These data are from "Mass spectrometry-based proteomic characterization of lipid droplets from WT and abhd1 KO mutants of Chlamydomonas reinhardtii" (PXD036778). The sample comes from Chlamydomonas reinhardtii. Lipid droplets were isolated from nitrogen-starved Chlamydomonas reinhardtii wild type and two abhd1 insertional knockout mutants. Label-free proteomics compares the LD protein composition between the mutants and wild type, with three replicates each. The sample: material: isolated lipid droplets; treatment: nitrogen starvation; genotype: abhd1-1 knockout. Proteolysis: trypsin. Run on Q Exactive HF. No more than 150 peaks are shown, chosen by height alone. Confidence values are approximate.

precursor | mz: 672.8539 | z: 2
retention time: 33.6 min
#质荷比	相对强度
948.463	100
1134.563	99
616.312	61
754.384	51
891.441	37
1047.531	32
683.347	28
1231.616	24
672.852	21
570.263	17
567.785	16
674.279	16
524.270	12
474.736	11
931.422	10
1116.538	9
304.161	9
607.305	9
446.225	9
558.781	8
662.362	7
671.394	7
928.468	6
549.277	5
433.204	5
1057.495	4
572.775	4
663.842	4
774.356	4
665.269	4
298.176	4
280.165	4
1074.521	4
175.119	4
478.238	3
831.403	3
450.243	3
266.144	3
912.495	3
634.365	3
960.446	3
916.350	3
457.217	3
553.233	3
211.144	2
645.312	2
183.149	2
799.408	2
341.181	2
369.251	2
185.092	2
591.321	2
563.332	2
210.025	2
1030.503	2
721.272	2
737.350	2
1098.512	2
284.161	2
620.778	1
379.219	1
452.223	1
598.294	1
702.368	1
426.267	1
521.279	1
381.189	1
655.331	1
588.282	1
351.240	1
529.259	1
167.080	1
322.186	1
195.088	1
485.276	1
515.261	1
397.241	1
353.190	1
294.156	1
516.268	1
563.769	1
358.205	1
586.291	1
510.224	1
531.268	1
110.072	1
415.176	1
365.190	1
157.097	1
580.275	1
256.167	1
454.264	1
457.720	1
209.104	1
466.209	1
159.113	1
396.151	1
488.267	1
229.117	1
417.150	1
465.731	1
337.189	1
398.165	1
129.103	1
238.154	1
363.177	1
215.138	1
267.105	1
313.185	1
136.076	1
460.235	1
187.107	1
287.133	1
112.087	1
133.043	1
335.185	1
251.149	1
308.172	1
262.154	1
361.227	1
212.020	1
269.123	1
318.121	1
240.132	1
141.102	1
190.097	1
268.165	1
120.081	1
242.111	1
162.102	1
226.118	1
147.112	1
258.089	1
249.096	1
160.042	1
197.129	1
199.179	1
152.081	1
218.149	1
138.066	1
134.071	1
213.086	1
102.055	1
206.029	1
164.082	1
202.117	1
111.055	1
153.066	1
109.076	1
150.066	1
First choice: LPSVGHALHEER
Conf.: 99%
PTMs: none
Chemical formula: C58H93N19O18
Error: -1.0 ppm
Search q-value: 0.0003
Taxon: Chlamydomonas reinhardtii
Observed mass: 1343.693 Da
Labelled peaks: y8 948.463, y10 1134.563, y11^2 616.312, y6 754.384, y7 891.441, y9 1047.531, y5 683.347, y11 1231.616, p^2 672.852, y4 570.263, y10^2 567.785, y9^2 524.270, y8^2 474.736, y2 304.161, y11-H2O^2 607.305, y7^2 446.225, y10-H2O^2 558.781, b7 662.362, PSVGHA internal 549.277, y3 433.204, b3 298.176, b3-H2O 280.165, y1 175.119, PSVGH internal 478.238, a7 634.365, y4-NH3 553.233, b2 211.144, a2 183.149, PSVG internal 341.181, a4 369.251, PS internal 185.092, b6 591.321, a6 563.332, y9-NH3 1030.503, y6-NH3 737.350, PSV internal 284.161, b8-H2O^2 379.219, b10^2 521.279, SVGH internal 381.189, PS-H2O internal 167.080, HAL internal 322.186, GH internal 195.088, y9-H2O^2 515.261, b4 397.241, VGH internal 294.156, imm(H) 110.072, VGHA internal 365.190, VG internal 157.097, b5 454.264, HA internal 209.104, SV-CO internal 159.113, HEE internal 396.151, y8-H2O^2 465.731, VG-CO internal 129.103, SV internal 187.107, y2-NH3 287.133, imm(R-NH3) 112.087, LH internal 251.149, imm(E) 102.055